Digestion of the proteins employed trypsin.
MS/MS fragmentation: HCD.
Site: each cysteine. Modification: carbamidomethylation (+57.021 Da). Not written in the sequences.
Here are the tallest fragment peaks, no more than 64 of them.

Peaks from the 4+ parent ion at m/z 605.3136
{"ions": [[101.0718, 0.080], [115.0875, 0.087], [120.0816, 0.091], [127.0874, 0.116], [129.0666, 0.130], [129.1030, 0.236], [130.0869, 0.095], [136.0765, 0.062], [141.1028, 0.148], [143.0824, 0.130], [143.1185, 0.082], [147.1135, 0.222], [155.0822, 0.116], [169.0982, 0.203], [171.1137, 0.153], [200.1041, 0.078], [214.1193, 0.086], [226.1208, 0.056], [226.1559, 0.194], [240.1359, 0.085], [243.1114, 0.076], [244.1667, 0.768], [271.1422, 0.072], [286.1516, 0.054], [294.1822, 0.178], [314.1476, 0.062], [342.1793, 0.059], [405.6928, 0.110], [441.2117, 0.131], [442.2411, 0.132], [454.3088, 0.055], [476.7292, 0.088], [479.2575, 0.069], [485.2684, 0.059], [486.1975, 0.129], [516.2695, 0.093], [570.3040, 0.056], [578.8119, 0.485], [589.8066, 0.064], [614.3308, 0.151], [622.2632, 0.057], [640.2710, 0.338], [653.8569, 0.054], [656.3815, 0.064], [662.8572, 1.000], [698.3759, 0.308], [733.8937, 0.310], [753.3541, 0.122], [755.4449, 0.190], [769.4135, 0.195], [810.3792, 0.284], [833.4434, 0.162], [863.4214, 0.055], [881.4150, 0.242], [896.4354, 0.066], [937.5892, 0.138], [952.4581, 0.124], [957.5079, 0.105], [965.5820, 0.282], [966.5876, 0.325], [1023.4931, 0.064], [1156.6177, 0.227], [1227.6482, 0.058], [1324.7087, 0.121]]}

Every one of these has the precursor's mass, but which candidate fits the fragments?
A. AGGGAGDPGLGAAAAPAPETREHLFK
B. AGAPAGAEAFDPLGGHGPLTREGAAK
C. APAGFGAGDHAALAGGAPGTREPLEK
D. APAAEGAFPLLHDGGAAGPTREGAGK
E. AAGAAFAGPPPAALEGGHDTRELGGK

(A)
Matching the b and y ions to the spectrum gives 23 for A, 3 for B, 6 for C, 3 for D and 5 for E.

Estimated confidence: 0.99
Fragment ions: 662.8572 (y11++), 578.8119 (y9++), 640.2710 (b9+), 733.8937 (y13++), 698.3759 (y12++), 810.3792 (b11+), 881.4150 (b12+), 129.1030 (y1-H2O+), 1156.6177 (y9+), 147.1135 (y1+), 169.0982 (AP internal), 769.4135 (y14++), 294.1822 (y2+), 833.4434 (y16++), 171.1137 (GL internal), 614.3308 (y10++), 141.1028 (AP-CO internal), 442.2411 (y11+++), 129.0666 (b2+), 143.0824 (AA internal), 486.1975 (b7+), 952.4581 (b13+), 753.3541 (b10+), 1324.7087 (y11+), 127.0874 (PG-CO internal), 155.0822 (PG internal), 130.0869 (y1-NH3+), 120.0816 (imm. F), 115.0875 (AA-CO internal), 214.1193 (AAA internal), 240.1359 (AAP internal), 143.1185 (GL-CO internal), 101.0718 (a2+), 200.1041 (GAA internal), 243.1114 (b4+), 271.1422 (GAAA internal), 1023.4931 (b14+), 314.1476 (b5+), 1227.6482 (y10+), 622.2632 (b9-H2O+), 570.3040 (y9-NH3++), 653.8569 (y11-H2O++), 286.1516 (a5+)